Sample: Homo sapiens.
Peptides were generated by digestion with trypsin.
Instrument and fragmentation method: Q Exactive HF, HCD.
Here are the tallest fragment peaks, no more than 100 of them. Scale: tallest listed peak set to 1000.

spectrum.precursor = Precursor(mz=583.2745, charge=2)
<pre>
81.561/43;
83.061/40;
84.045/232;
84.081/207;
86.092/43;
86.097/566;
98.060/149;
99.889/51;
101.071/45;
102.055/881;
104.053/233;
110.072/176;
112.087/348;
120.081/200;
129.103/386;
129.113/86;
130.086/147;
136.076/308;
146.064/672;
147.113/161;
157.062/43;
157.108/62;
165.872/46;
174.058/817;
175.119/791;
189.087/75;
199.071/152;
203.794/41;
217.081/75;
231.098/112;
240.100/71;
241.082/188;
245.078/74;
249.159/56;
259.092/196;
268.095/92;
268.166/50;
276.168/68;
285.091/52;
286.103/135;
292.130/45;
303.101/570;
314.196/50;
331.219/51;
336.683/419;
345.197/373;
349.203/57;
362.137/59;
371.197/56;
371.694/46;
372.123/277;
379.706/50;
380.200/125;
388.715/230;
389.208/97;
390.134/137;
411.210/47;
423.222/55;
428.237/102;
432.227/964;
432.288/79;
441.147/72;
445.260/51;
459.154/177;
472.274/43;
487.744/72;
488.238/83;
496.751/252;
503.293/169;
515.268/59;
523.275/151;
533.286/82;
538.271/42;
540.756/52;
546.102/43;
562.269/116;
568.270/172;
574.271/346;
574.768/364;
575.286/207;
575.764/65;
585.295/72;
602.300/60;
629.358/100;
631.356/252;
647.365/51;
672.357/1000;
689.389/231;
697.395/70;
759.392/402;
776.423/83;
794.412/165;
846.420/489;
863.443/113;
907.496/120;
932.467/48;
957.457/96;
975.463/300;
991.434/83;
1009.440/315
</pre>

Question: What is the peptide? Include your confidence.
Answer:
1. [Acetyl]-MESSPFNRR (confidence 99%)

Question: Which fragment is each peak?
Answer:
y1 175.12
y2 331.22
y3 445.26
y5 689.39
y5 2+ 345.20
y6 776.42
y6 2+ 388.72
y7 863.44
y7 2+ 432.23
y8 2+ 496.75
b1 174.06
b2 303.10
b3 390.13
b8 991.43
y1-H2O 157.11
y2-NH3 314.20
y3-NH3 428.24
y5-NH3 672.36
y5-NH3 2+ 336.68
y6-NH3 759.39
y6-H2O 2+ 379.71
y6-NH3 2+ 380.20
y7-NH3 846.42
y7-H2O 2+ 423.22
y8-NH3 975.46
y8-H2O 2+ 487.74
y8-NH3 2+ 488.24
b2-H2O 285.09
b3-H2O 372.12
b4-H2O 459.15
a1 146.06
a3 362.14
p-H2O 2+ 574.27
p-NH3 2+ 574.77
int ES-CO 189.09
int ES-H2O 199.07
int ES 217.08
immonium E-H2O 84.05
immonium E 102.06
immonium M 104.05
immonium R-NH3 112.09
immonium F 120.08
immonium R 129.11

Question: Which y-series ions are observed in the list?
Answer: y1, y2, y3, y5, y6, y7 and y8.

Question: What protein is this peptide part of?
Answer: LIM domain and actin-binding protein 1 (LIMA1, Q9UHB6), residues 1 to 9.